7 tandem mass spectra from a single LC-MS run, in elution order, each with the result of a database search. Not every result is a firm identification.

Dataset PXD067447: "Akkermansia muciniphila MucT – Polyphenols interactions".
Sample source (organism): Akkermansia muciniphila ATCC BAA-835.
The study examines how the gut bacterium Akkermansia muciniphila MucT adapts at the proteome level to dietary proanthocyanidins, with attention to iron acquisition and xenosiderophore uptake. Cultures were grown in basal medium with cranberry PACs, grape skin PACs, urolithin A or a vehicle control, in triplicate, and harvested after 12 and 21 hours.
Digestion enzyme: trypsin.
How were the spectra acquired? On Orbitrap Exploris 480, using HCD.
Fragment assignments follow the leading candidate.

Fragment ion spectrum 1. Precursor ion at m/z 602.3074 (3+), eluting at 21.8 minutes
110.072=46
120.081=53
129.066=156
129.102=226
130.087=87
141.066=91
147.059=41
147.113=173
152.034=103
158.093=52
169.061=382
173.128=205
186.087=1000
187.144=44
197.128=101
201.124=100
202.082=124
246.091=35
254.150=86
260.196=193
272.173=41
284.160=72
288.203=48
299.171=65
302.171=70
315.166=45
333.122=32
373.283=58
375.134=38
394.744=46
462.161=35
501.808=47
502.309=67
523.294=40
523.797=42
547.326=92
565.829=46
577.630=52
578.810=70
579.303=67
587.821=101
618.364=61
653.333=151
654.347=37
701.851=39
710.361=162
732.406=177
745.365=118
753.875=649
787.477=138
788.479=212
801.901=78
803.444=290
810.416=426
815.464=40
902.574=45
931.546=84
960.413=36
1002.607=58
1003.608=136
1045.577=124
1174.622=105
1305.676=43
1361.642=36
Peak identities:
- 147.11: y_1
- 260.20: y_2
- 373.28: y_3
- 187.14: y_3++
- 547.33: y_4
- 618.36: y_5
- 732.41: y_6
- 803.44: y_7
- 931.55: y_8
- 1045.58: y_9
- 523.29: y_9++
- 1174.62: y_10
- 587.82: y_10++
- 653.33: y_11++
- 710.36: y_12++
- 753.88: y_13++
- 810.42: y_14++
- 186.09: b_2
- 299.17: b_3
- 129.10: y_1-H2O
- 130.09: y_1-NH3
- 578.81: y_10-H2O++
- 579.30: y_10-NH3++
- 745.37: y_13-NH3++
- 801.90: y_14-NH3++
- 169.06: b_2-NH3
- 158.09: a_2
- 173.13: int. IS-CO
- 201.12: int. IS
- 202.08: int. SN
- 246.09: int. NM
- 315.17: int. ISN
- 333.12: int. SNM
- 375.13: int. NME
- 523.80: y_9++ M+1
Assignment: GQISNMENKANAC(+71.04)ILK
ID confidence: 90%
Elemental formula: C74H129N23O25S2; Calculated mass: 1803.8971 Da; Explained intensity: 74%; Protein: Elongation factor G (fusA, B2UMU2)

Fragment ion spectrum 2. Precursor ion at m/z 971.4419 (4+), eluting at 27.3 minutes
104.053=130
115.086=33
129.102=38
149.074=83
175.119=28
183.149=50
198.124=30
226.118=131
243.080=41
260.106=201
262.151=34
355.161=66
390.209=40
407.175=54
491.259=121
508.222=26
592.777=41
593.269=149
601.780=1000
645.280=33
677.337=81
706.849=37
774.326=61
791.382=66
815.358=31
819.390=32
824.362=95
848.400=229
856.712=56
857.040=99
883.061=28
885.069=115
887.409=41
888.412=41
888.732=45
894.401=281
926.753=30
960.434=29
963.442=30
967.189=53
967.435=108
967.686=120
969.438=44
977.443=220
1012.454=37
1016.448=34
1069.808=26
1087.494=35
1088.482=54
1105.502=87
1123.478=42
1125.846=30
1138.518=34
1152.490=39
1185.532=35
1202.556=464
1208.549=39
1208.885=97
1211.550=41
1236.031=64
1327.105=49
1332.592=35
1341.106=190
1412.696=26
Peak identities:
- 175.12: y_1
- 262.15: y_2
- 390.21: y_3
- 491.26: y_4
- 677.34: y_5
- 791.38: y_6
- 848.40: y_7
- 977.44: y_8
- 1105.50: y_9
- 1202.56: y_10
- 601.78: y_10++
- 1412.70: y_12
- 706.85: y_12++
- 1125.85: y_30+++
- 1208.55: y_32+++
- 260.11: b_2
- 407.18: b_3
- 508.22: b_4
- 645.28: b_5
- 774.33: b_6
- 887.41: b_7
- 1123.48: b_19++
- 1236.03: b_22++
- 824.36: b_22+++
- 856.71: b_23+++
- 1341.11: b_24++
- 894.40: b_24+++
- 926.75: b_25+++
- 969.44: b_26+++
- 1012.45: b_27+++
- 1087.49: y_9-H2O
- 1088.48: y_9-NH3
- 1185.53: y_10-NH3
- 592.78: y_10-H2O++
- 593.27: y_10-NH3++
- 243.08: b_2-NH3
- 1332.59: b_24-NH3++
- 967.19: prec-NH3++++
- 198.12: int. PQ-CO
- 226.12: int. PQ
- 355.16: int. PQE
- 104.05: immonium M
- 857.04: b_23+++ M+1
- 888.41: b_7 M+1
- 967.44: prec-NH3++++ M+1
- 967.69: prec-NH3++++ M+2
- 1208.89: y_32+++ M+1
Assignment: MQFTHEIE(-18.01)QM(+15.99)CCVKKGCNHGPAPIPQEGNWTQSR
ID confidence: 25%
Close rivals: none of these, probability 75%

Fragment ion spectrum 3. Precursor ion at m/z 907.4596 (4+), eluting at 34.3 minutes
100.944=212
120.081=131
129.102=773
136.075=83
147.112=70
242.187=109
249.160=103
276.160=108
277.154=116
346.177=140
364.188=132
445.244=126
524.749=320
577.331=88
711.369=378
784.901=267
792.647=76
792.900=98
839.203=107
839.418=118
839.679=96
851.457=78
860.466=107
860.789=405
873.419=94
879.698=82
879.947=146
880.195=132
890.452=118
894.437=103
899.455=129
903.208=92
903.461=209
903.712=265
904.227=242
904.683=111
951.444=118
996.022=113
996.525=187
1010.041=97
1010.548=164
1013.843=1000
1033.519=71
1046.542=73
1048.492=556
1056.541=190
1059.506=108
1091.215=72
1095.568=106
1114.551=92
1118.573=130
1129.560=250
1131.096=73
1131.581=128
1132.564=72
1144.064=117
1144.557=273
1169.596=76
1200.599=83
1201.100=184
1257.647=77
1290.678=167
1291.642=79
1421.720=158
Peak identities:
- 577.33: y_5
- 951.44: y_9
- 1048.49: y_10
- 524.75: y_10++
- 1144.06: y_22++
- 1200.60: y_23++
- 1013.84: y_29+++
- 242.19: b_2
- 873.42: b_8
- 1114.55: b_10
- 1010.04: b_19++
- 860.47: b_24+++
- 903.21: prec-NH3++++
- 120.08: immonium F
- 903.46: prec-NH3++++ M+1
- 903.71: prec-NH3++++ M+2
- 1010.55: b_19++ M+1
- 1144.56: y_22++ M+1
- 1201.10: y_23++ M+1
Assignment: IKDC(+71.04)GGIDLQILGIGRTGHIGFNEPGSDDTTVTR
ID confidence: 35%
Close rivals: none of these, probability 65%

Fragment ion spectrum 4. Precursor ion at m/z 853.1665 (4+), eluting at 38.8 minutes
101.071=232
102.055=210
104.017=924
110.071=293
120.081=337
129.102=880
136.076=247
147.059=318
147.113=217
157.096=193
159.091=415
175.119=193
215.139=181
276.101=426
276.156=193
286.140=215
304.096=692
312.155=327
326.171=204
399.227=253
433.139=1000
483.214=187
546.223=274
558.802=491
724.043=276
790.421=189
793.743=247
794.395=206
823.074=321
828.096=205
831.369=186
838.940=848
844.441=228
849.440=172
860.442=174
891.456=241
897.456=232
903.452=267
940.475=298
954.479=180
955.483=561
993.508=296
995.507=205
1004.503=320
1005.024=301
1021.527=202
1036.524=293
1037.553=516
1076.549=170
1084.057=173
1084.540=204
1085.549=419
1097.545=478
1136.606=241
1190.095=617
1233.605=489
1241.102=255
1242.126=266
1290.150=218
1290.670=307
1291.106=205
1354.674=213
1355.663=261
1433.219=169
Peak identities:
- 147.11: y_1
- 276.16: y_2
- 1037.55: y_8
- 954.48: y_16++
- 1084.06: y_18++
- 1190.10: y_20++
- 1233.61: y_21++
- 1290.15: y_22++
- 860.44: y_22+++
- 1354.67: y_23++
- 903.45: y_23+++
- 955.48: y_25+++
- 304.10: b_2
- 433.14: b_3
- 546.22: b_4
- 129.10: y_1-H2O
- 147.06: a_1
- 276.10: a_2
- 286.14: int. GVE
- 399.23: int. ELGV
- 101.07: immonium Q
- 102.06: immonium E
- 136.08: immonium Y
Assignment: C(+71.04)EELGVEISPDMKDVDVSQQVYEKLVEEK
ID confidence: 40%
Close rivals: none of these, probability 60%

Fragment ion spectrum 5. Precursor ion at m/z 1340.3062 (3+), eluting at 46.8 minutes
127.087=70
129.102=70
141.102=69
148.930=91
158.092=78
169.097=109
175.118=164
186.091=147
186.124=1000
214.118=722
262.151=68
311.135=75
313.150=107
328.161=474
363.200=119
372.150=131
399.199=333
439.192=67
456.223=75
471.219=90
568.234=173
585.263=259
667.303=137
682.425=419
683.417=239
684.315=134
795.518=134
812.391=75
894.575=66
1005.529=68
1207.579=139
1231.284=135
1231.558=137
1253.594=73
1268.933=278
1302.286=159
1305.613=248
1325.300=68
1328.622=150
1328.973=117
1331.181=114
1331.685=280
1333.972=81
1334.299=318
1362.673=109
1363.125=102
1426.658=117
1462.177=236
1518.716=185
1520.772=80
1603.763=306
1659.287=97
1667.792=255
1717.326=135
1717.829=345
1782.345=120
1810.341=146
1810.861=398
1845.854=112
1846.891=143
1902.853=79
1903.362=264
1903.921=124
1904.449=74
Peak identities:
- 175.12: y_1
- 262.15: y_2
- 363.20: y_3
- 1363.13: y_24++
- 1717.83: y_31++
- 1782.35: y_32++
- 1810.86: y_33++
- 1903.36: y_35++
- 1302.29: y_36+++
- 214.12: b_2
- 328.16: b_3
- 399.20: b_4
- 456.22: b_5
- 585.26: b_6
- 812.39: b_8
- 158.09: y_1-NH3
- 1659.29: y_30-H2O++
- 311.14: b_3-NH3
- 439.19: b_5-NH3
- 568.23: b_6-NH3
- 667.30: b_7-NH3
- 186.12: a_2
- 1334.30: prec-H2O+++
- 141.10: int. PA-CO
- 169.10: int. PA
- 372.15: int. NAGE
Assignment: NVNAGEVQGLLAQCYFKMSPPAFEKGM(+15.99)EN(-17.03)LTSCVTSR
ID confidence: 20%
Close rivals: NVNAGEVQGLLAQCYFKM(+15.99)SPPAFEKGMEN(-17.03)LTSCVTSR, probability 10%; none of these, probability 70%
Positional isomers that this scan does not fully resolve.

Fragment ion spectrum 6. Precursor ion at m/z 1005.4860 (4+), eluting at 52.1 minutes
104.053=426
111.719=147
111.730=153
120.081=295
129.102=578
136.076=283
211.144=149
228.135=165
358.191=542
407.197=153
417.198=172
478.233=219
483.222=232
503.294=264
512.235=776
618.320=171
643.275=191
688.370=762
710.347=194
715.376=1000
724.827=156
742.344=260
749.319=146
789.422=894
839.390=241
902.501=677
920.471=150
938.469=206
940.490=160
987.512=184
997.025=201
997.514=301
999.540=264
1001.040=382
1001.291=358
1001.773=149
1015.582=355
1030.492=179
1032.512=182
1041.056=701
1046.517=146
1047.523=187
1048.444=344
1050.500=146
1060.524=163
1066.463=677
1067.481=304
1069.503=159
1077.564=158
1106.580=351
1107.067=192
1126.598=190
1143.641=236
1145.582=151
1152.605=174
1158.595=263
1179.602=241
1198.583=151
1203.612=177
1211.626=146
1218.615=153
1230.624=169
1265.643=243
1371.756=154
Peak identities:
- 407.20: y_3
- 478.23: y_4
- 688.37: y_6
- 789.42: y_7
- 902.50: y_8
- 1015.58: y_9
- 1143.64: y_10
- 1371.76: y_12
- 1041.06: y_19++
- 1106.58: y_20++
- 417.20: b_4
- 749.32: b_7
- 1066.46: b_10
- 129.10: y_1-H2O
- 1126.60: y_10-NH3
- 1048.44: b_10-H2O
- 483.22: int. PGDNV
- 512.24: int. PEGVE
- 643.28: int. PEGVEM
- 104.05: immonium M
Assignment: TTDVTGC(+71.04)CTLPEGVEMVMPGDNVNLEVQLITPIAMEK
ID confidence: 35%
Close rivals: none of these, probability 65%

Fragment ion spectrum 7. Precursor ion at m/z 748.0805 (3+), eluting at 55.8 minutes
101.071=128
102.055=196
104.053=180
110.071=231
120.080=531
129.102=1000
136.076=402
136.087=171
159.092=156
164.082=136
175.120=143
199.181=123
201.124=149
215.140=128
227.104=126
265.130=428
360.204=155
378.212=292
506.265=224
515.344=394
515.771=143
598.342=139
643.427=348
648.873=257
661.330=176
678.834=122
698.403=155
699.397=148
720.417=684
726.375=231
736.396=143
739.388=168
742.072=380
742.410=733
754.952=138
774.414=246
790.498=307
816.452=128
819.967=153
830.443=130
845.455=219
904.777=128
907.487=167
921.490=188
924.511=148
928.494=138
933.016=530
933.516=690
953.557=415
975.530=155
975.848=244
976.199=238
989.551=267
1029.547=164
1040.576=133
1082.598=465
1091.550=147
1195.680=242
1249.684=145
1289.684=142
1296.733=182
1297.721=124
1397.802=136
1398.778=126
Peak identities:
- 175.12: y_1
- 643.43: y_6
- 790.50: y_7
- 953.56: y_8
- 1082.60: y_9
- 1195.68: y_10
- 598.34: y_10++
- 1296.73: y_11
- 648.87: y_11++
- 1397.80: y_12
- 699.40: y_12++
- 819.97: y_15++
- 933.02: y_17++
- 989.55: y_18++
- 164.08: b_1
- 265.13: b_2
- 378.21: b_3
- 661.33: b_6
- 774.41: b_7
- 845.46: b_8
- 1289.68: b_12
- 924.51: y_17-NH3++
- 360.20: b_3-H2O
- 928.49: b_9-H2O
- 1029.55: b_10-H2O
- 136.09: a_1
- 742.07: prec-H2O+++
- 742.41: prec-NH3+++
- 215.14: int. TL
- 227.10: int. PE
- 102.06: immonium E
- 110.07: immonium H
- 120.08: immonium F
- 136.08: immonium Y
- 933.52: y_17++ M+1
Assignment: (+26.02)-HTLPEGLATTLEYFKGILGR
ID confidence: 80%
Close rivals: none of these, probability 20%